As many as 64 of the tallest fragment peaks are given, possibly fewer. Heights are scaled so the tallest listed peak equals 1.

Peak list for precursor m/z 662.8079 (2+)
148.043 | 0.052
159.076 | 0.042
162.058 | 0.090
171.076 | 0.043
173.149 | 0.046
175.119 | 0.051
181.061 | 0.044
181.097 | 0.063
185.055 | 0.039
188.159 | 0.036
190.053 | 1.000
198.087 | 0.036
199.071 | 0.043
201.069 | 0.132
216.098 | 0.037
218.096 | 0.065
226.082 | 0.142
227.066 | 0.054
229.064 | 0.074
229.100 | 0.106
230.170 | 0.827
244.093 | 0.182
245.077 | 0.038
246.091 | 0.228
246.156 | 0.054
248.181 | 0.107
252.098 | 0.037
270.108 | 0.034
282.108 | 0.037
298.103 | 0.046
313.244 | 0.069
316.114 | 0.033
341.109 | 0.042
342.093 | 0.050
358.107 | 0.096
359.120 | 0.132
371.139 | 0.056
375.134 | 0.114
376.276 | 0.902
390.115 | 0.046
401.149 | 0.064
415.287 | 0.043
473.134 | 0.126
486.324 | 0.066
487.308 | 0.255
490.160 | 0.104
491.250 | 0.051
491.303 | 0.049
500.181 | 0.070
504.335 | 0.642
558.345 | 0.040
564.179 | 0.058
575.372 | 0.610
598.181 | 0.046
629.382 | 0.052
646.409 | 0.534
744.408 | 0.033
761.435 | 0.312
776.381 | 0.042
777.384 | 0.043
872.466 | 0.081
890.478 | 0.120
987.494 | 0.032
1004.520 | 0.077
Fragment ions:
m/z 376.276: y(1)
m/z 504.335: y(2)
m/z 575.372: y(3)
m/z 646.409: y(4)
m/z 761.435: y(5)
m/z 890.478: y(6)
m/z 1004.520: y(7)
m/z 190.053: b(1)
m/z 564.179: b(4)
m/z 486.324: y(2)-H2O
m/z 487.308: y(2)-NH3
m/z 558.345: y(3)-NH3
m/z 629.382: y(4)-NH3
m/z 744.408: y(5)-NH3
m/z 872.466: y(6)-H2O
m/z 987.494: y(7)-NH3
m/z 371.139: b(3)-CH4SO
m/z 500.181: b(4)-CH4SO
m/z 162.058: a(1)
m/z 216.098: int NE-CO
m/z 218.096: int MN-CO
m/z 226.082: int NE-H2O
m/z 227.066: int ED-H2O
m/z 244.093: int NE
m/z 245.077: int ED
m/z 246.091: int MN
m/z 298.103: int EDA-H2O
m/z 316.114: int EDA
m/z 341.109: int NED-H2O
m/z 359.120: int NED
m/z 375.134: int MNE
m/z 490.160: int MNED
m/z 230.170: tag ion
Candidates, best first: {"[Acetyl]-M[Oxidation]MNEDAAQK[TMT6plex]": "98%"}
Modifications: acetylation on the N-terminus, oxidation on M1 and a TMT 6/10/11-plex tag on K9 | Calculated monoisotopic mass: 1323.6002 Da | Precursor error: +0.8 ppm | Intensity explained: 80% | Bonds covered: 8 of 8 | Protein: Ankyrin 2 (Ank2, F1M5N3) | Protein positions: 1-9 | Observed mass: 1323.601 Da | Order not shown by the fragments: none

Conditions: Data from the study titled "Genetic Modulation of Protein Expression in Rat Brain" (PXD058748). In terms of species, the sample is from Rattus norvegicus. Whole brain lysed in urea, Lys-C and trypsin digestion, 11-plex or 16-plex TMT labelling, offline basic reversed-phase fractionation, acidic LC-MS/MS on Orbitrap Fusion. The proteins were cleaved with trypsin. MS2 spectra: HCD, acquired on Orbitrap Fusion.